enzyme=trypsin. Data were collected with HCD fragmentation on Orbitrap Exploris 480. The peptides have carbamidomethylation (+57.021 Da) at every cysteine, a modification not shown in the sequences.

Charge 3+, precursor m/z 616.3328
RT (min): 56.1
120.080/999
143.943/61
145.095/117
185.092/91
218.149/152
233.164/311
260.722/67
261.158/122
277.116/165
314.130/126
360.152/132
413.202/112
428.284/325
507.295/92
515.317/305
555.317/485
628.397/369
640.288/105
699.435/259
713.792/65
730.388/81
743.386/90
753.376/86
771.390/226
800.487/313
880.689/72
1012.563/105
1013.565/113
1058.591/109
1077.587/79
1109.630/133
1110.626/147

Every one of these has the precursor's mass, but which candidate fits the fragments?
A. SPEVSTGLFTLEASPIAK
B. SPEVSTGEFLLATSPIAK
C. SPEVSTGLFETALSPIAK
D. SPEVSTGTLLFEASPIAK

The answer is SPEVSTGLFETALSPIAK, option C.

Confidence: 99%
Assignments: 120.08 = F immonium, 185.09 = b2, 218.15 = y2, 233.16 = internal LF-CO, 261.16 = internal LF, 277.12 = internal FE, 314.13 = b3, 413.20 = b4, 428.28 = y4, 515.32 = y5, 628.40 = y6, 640.29 = b7-H2O, 699.44 = y7, 743.39 = a8, 753.38 = b8-H2O, 771.39 = b8, 800.49 = y8, 1058.59 = y10-H2O